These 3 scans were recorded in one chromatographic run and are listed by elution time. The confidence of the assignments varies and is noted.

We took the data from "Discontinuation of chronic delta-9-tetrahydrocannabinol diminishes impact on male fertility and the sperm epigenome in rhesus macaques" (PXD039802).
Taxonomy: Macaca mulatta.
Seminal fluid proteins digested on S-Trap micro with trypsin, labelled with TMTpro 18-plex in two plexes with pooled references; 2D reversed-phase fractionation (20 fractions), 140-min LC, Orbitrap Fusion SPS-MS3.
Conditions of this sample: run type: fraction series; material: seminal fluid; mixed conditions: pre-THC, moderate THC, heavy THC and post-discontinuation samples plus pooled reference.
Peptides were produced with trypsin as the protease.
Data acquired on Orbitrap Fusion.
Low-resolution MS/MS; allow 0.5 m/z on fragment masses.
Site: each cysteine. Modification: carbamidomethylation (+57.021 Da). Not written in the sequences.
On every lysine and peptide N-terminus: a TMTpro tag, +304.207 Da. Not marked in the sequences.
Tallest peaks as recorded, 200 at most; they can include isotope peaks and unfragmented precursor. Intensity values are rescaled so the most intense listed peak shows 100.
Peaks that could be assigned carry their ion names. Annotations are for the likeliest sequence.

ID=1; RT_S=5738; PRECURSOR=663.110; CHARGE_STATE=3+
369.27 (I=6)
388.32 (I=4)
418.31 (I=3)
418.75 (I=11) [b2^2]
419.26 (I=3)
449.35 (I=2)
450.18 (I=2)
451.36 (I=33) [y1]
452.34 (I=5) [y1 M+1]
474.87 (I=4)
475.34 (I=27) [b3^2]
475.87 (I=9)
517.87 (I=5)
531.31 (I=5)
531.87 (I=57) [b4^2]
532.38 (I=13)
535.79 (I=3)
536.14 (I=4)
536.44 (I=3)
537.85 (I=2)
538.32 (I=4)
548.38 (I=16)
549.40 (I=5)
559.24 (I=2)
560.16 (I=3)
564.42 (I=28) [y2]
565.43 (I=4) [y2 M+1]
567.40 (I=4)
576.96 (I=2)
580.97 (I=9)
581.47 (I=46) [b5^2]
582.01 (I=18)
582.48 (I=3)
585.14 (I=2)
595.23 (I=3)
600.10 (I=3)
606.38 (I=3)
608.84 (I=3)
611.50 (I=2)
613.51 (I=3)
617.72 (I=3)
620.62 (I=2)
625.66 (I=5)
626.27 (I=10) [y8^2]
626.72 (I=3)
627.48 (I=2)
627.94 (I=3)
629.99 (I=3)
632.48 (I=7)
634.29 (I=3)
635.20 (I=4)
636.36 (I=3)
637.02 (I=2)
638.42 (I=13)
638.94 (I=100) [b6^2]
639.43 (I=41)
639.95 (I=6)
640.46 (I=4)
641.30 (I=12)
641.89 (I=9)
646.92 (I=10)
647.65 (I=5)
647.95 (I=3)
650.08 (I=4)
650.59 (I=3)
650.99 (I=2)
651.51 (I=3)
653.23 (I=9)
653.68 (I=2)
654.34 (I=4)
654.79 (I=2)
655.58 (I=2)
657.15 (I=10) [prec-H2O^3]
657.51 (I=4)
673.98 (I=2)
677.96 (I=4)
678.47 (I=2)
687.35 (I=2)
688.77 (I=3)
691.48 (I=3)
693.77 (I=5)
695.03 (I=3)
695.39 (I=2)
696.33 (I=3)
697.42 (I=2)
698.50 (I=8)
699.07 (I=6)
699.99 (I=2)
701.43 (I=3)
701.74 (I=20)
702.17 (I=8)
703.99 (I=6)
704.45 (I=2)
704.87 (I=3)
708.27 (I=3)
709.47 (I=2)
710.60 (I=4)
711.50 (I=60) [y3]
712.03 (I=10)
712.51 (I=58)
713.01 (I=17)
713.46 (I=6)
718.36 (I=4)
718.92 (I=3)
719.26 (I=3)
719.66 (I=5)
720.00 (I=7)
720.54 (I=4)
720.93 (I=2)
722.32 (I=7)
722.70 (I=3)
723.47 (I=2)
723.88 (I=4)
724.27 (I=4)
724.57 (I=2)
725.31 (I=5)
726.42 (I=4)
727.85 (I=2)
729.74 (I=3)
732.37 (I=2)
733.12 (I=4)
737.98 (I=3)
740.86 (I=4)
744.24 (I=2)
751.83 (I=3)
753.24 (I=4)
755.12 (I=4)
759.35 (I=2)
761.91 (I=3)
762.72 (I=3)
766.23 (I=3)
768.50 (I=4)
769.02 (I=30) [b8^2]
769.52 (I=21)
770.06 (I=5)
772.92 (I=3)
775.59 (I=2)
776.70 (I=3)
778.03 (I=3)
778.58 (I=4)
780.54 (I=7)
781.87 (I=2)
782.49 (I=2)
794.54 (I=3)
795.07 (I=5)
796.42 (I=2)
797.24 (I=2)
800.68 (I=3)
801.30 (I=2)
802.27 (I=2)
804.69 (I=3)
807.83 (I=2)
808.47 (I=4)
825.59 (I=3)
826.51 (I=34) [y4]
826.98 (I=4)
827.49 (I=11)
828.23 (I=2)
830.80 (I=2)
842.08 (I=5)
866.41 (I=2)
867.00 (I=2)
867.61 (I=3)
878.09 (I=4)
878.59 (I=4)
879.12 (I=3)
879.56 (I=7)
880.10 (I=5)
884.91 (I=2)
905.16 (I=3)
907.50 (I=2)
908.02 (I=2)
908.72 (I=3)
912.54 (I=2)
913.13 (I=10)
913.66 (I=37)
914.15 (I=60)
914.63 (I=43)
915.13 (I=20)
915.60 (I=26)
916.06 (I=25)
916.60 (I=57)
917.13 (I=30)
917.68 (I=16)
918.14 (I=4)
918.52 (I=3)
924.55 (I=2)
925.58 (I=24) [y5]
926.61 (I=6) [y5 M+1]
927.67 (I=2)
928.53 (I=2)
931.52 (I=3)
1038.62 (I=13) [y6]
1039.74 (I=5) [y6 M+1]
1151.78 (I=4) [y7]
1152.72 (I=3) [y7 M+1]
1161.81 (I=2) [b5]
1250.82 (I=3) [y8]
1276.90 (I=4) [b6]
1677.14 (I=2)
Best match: KVLLVDFLK
ID confidence: 99%
Bond coverage: 8 of 8; Observed mass: 1986.308 Da

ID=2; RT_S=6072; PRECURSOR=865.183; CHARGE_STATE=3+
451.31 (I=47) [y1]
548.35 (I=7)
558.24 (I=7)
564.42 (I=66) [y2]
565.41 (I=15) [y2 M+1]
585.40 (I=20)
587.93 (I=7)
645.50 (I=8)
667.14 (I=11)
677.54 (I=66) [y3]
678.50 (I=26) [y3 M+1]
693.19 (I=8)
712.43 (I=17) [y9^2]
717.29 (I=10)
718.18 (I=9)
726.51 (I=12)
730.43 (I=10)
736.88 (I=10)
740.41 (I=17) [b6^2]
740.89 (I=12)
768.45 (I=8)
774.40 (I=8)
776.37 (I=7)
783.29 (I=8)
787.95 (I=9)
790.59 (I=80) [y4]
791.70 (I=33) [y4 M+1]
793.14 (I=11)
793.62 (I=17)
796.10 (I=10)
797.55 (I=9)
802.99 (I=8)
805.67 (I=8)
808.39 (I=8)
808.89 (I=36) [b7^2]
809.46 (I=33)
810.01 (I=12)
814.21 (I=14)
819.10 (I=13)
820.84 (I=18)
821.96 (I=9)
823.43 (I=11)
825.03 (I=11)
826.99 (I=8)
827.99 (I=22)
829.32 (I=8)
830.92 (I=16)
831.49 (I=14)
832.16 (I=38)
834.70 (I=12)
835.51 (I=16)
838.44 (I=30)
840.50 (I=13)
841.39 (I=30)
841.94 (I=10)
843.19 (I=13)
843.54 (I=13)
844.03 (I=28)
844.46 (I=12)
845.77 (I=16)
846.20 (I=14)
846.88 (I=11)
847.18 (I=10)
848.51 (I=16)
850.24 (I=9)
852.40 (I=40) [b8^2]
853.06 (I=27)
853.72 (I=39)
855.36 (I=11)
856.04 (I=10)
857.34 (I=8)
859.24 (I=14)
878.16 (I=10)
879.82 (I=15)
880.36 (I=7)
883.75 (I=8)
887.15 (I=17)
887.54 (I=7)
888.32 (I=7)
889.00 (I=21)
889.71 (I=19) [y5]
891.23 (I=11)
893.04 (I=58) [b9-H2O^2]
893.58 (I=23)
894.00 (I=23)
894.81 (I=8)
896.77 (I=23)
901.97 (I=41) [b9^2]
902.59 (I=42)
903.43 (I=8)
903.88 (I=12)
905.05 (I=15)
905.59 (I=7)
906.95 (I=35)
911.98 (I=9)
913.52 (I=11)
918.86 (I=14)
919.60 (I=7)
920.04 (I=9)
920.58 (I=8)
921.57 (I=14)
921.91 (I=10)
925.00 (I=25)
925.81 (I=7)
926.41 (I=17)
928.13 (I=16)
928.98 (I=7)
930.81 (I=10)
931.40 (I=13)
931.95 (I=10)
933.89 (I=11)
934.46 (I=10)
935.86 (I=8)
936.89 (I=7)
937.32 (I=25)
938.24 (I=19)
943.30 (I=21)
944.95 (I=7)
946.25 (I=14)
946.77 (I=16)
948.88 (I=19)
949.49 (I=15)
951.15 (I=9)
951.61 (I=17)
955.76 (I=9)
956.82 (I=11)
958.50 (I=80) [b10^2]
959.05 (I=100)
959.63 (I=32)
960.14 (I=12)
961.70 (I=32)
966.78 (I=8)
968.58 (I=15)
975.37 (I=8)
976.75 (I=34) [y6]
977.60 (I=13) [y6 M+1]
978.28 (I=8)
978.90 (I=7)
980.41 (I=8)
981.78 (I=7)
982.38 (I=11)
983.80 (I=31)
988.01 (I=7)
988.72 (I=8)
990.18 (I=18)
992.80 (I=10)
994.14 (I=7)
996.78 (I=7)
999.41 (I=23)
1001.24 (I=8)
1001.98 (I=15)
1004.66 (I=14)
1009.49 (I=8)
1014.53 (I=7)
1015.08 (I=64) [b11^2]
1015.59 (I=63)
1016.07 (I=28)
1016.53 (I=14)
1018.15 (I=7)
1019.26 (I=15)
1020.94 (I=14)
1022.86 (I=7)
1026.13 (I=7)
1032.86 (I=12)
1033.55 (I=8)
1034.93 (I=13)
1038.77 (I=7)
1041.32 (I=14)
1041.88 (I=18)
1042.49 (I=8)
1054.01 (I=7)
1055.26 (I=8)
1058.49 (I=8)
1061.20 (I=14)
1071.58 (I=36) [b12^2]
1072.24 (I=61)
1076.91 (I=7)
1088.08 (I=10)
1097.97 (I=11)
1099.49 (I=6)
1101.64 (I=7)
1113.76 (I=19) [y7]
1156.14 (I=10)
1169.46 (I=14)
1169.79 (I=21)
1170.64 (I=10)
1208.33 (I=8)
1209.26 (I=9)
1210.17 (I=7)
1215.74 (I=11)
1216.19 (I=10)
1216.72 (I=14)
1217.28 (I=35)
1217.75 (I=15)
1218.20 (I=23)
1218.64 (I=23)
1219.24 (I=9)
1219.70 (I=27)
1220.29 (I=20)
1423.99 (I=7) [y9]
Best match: KMWDYFHSVLLIK via the M+1 peak
ID confidence: 99%
Bond coverage: 8 of 12; Observed mass: 2592.527 Da (M+1 peak)

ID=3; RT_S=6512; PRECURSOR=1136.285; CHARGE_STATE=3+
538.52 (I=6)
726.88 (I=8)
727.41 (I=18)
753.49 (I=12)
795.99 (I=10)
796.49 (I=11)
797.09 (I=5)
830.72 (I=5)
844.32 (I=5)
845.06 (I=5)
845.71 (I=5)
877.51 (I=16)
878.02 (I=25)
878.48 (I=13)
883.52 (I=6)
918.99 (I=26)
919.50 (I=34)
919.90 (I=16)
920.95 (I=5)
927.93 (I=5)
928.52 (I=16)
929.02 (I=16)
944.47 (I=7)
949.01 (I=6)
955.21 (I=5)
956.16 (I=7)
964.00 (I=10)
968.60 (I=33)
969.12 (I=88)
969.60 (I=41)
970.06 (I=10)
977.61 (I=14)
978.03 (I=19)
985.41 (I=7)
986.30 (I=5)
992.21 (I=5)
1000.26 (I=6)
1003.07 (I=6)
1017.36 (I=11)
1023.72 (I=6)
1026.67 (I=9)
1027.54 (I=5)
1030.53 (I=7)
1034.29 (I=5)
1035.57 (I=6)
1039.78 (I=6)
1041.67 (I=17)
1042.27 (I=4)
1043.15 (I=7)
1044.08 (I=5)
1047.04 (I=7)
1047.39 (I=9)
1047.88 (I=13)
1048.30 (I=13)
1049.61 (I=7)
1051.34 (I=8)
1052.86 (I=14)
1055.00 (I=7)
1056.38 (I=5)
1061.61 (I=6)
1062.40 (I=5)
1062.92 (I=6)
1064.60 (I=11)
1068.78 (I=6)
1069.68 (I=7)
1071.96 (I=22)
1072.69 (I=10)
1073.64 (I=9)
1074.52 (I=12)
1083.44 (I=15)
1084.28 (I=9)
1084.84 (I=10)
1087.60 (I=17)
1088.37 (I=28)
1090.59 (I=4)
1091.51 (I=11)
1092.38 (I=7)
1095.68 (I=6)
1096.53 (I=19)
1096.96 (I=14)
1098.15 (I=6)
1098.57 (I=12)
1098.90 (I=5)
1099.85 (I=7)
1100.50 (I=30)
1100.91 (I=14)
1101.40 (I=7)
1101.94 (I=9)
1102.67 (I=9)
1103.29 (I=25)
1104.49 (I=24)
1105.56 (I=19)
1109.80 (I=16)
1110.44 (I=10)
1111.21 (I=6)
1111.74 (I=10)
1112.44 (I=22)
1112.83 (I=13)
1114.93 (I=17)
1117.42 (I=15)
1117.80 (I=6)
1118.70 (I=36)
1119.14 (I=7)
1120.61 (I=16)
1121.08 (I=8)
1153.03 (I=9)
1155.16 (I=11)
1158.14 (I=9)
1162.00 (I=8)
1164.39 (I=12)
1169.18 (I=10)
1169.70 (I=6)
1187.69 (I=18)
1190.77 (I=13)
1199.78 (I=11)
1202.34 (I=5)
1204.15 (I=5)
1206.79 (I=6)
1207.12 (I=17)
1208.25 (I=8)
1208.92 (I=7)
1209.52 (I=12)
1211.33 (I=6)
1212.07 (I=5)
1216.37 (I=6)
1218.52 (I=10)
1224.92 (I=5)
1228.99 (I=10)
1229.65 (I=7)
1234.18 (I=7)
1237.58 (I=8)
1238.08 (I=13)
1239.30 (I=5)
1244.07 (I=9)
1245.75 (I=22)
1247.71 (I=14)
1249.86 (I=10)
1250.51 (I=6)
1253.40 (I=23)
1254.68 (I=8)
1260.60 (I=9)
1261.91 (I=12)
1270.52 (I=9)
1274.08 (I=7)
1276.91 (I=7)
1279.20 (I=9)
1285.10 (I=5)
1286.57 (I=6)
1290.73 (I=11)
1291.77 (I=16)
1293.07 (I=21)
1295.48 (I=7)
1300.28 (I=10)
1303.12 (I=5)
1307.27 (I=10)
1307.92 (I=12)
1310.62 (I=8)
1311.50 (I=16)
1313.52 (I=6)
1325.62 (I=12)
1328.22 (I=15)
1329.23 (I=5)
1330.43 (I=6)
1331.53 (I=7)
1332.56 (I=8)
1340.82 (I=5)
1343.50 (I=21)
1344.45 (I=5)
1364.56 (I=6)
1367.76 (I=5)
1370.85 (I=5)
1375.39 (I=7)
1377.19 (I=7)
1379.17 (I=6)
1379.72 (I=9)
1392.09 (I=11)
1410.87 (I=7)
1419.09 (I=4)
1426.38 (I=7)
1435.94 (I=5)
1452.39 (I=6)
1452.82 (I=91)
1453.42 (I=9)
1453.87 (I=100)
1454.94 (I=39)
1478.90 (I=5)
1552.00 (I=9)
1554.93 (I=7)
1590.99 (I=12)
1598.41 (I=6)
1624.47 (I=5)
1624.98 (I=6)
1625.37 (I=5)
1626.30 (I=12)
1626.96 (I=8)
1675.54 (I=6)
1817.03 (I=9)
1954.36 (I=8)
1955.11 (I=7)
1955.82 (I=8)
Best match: no peptide assigned
Observed mass: 3405.833 Da